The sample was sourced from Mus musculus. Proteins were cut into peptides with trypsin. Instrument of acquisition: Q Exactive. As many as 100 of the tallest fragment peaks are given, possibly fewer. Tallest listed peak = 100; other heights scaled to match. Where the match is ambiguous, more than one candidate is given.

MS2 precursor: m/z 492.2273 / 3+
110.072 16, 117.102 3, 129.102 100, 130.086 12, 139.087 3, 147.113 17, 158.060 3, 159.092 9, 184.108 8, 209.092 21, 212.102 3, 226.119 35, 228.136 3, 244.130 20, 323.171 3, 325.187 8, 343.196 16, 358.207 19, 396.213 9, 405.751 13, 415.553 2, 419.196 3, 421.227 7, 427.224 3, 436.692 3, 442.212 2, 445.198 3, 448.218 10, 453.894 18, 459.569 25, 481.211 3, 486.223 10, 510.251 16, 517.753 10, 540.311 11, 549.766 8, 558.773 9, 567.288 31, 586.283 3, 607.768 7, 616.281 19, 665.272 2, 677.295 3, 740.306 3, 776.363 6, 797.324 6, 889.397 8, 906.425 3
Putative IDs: {"DKVQDNHLS[Phospho]PNK": "98%"}
Mods: phosphorylation on S9
Theoretical neutral mass: 1473.6613 Da
Bonds covered: 7 of 11
Observed mass: 1473.660 Da
Order not fixed by the main ion series: D1-K2, Q4-D5, N6-H7, L8-S9
Peak identities: H immonium (110.072); y1-H2O (129.102); y1-NH3 (130.086); y1 (147.113); internal PN-CO (184.108); internal PN (212.102); b2-H2O (226.119); internal VQ (228.136); b2 (244.130); b3-H2O (325.187); b3 (343.196); y3 (358.207); y7-H3PO4²⁺ (396.213); b7²⁺ (419.196); y4-H3PO4 (427.224); y7-NH3²⁺ (436.692); y7²⁺ (445.198); prec-H3PO4³⁺ (459.569); prec-H2O³⁺ (486.223); b9-H3PO4²⁺ (510.251); y9-H3PO4²⁺ (517.753); y5-H3PO4 (540.311); b10-H3PO4²⁺ (558.773); y10-H3PO4²⁺ (567.288); b5 (586.283); b10²⁺ (607.768); y10²⁺ (616.281); y7 (889.397); y8-H3PO4 (906.425)